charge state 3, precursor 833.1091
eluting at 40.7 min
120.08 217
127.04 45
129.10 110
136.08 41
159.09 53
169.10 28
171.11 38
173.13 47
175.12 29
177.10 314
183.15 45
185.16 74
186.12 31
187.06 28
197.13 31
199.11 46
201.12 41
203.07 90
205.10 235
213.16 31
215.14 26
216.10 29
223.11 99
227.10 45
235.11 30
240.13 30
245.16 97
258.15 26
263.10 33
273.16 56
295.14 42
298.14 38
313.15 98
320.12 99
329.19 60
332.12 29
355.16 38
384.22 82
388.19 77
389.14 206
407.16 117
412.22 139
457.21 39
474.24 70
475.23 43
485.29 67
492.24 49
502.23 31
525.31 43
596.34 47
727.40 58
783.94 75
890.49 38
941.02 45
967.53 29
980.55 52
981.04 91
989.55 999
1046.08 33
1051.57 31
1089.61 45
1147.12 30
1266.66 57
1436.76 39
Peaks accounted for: y1 = 175.12, y3 = 329.19, y4 = 485.29, y13++ = 727.40, y14++ = 783.94, y16++ = 890.49, y17++ = 941.02, y18++ = 989.55, y19++ = 1046.08, y20++ = 1089.61, y21++ = 1147.12, b2 = 205.10, b3 = 320.12, b4 = 407.16, y9-NH3 = 1051.57, y11-NH3 = 1266.66, y13-NH3 = 1436.76, y18-H2O++ = 980.55, y18-NH3++ = 981.04, b4-H2O = 389.14, b5-H2O = 502.23, a2 = 177.10, AV internal = 171.11, SI-CO internal = 173.13, VI-CO internal = 185.16, PT internal = 199.11, SI internal = 201.12, DS internal = 203.07, VI internal = 213.16, TN internal = 216.10, FD-CO internal = 235.11, AVS-H2O internal = 240.13, AVS internal = 258.15, FD internal = 263.10, PTN-H2O internal = 295.14, PTN internal = 313.15, PTNV internal = 412.22, PTNVI internal = 525.31, PTNVIA internal = 596.34, immonium F = 120.08
Candidates:
1. GFDSIPTNVIAVSQQQVVERGPR [0.99]
Formula: C108H177N33O35
Monoisotopic mass: 2496.3085 Da
Error: -1.2 ppm
Matched intensity: 76%
Cleavages seen: 11 of 22

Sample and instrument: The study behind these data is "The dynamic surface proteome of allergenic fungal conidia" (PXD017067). The sample: organism: Alternaria alternata; material: resting conidia. Digestion enzyme: trypsin. Instrument = Q Exactive.